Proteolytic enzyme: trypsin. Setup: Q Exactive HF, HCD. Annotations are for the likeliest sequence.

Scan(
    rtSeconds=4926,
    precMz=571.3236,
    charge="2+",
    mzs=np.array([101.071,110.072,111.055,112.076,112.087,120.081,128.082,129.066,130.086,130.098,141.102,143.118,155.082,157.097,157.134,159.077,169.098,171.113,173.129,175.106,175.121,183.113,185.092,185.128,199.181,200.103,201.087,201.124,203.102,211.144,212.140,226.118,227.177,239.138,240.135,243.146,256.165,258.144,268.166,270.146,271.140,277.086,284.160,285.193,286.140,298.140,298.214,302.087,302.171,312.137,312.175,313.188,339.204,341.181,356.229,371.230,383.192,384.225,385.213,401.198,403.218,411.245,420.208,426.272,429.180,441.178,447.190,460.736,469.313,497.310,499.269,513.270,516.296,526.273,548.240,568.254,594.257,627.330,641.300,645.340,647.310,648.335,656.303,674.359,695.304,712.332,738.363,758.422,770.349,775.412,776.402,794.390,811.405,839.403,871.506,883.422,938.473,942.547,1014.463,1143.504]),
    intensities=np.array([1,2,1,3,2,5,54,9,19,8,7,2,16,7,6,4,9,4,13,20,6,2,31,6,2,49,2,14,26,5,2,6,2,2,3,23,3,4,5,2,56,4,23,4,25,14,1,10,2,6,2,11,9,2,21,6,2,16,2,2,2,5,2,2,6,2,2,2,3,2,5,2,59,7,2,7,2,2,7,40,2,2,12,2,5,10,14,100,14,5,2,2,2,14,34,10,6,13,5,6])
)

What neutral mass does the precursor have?
Neutral mass = 2 × (m/z − 1.00728) = 1140.633 Da.

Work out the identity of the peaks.
y1 (175.121) | y4 (516.296) | y5 (645.340) | y6 (758.422) | y7 (871.506) | y8 (942.547) | b2 (129.066) | b3 (200.103) | b4 (271.140) | b5 (384.225) | b6 (497.310) | y4-NH3 (499.269) | y5-H2O (627.330) | b2-H2O (111.055) | a2 (101.071) | a4 (243.146) | a5 (356.229) | a6 (469.313) | internal AAI (256.165) | internal AIL (298.214) | internal GAAI (313.188) | imm. R-NH3 (112.087)

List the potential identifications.
AGAAILEPIMR - 0.99
Probable second peptide in the scan: IGDIPAEMIEDDVHR (3+), giving b2 (171.113) | b3 (286.140) | y3 (411.245) | y4 (526.273) | y5 (641.300) | y6 (770.349) | y7 (883.422) | y8 (1014.463) | y9 (1143.504)